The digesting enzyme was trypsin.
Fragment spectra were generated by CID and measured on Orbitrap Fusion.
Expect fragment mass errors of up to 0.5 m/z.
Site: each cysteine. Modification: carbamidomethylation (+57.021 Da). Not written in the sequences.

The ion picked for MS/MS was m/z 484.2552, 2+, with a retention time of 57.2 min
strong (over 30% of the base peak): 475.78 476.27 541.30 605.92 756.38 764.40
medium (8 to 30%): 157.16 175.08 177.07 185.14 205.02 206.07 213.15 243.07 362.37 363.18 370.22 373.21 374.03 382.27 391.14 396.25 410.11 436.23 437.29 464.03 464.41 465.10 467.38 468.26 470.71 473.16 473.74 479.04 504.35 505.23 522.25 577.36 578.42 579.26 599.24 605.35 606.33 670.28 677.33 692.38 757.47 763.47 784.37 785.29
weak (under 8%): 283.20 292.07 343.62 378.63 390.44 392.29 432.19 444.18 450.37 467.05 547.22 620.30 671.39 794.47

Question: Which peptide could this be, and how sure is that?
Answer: GFSVLTESK
Match confidence: 0.98
Not ruled out: none found

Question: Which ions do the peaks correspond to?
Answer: 177.07 a2; 205.02 b2; 292.07 b3; 363.18 y3; 382.27 y7(2+); 391.14 b4; 464.03 y4; 504.35 b5; 577.36 y5; 605.35 b6; 763.47 y7

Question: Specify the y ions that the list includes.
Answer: y3, y4, y5 and y7.

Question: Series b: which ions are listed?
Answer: b2, b3, b4, b5 and b6.

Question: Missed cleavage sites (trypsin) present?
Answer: None were missed.

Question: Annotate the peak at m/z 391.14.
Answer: mz=391.14; ion=b4; description=the first 4 residues (GFSV), charge 1+